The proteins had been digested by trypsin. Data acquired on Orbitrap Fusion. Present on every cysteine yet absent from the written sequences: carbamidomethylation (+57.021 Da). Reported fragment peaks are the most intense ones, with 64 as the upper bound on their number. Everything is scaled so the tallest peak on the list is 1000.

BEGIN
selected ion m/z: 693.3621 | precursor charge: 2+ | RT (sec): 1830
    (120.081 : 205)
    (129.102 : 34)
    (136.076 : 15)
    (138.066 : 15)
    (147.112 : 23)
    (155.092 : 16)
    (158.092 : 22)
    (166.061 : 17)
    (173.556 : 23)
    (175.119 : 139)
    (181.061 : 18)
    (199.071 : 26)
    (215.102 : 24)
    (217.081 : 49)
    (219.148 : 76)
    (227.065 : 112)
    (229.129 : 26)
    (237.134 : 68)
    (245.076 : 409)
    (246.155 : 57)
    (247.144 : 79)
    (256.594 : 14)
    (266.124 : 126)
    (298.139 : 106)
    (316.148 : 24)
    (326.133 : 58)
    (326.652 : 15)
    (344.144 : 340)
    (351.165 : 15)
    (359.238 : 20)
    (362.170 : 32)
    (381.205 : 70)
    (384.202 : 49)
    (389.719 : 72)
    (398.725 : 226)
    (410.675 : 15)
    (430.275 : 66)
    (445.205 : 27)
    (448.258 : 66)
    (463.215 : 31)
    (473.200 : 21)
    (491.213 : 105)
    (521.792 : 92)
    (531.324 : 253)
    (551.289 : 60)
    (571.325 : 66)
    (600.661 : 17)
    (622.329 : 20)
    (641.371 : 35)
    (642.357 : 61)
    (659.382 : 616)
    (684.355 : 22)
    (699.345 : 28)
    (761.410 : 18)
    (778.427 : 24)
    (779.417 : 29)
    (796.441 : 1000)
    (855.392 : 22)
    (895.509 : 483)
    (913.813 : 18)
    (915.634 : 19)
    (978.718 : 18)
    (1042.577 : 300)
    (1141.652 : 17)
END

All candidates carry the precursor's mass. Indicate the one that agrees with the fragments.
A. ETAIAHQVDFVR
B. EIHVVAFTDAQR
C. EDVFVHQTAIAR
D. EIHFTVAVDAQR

C fits best.

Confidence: 99%
Matched peaks:
120.081 imm(F)
158.092 y1-NH3
175.119 y1
215.102 int DV
217.081 a2
219.148 int VF-CO
227.065 b2-H2O
229.129 y2-NH3
237.134 int VH
245.076 b2
246.155 y2
247.144 int VF
266.124 int HQ
316.148 a3
326.133 b3-H2O
344.144 b3
359.238 y3
362.170 int DVF
384.202 int FVH
389.719 y7-H2O++
398.725 y7++
430.275 y4
448.258 y8++
463.215 a4
473.200 b4-H2O
491.213 b4
521.792 y9++
531.324 y5
571.325 y10++
641.371 y6-H2O
642.357 y6-NH3
659.382 y6
684.355 precursor-H2O++
778.427 y7-H2O
779.417 y7-NH3
796.441 y7
855.392 b7
895.509 y8
1042.577 y9
1141.652 y10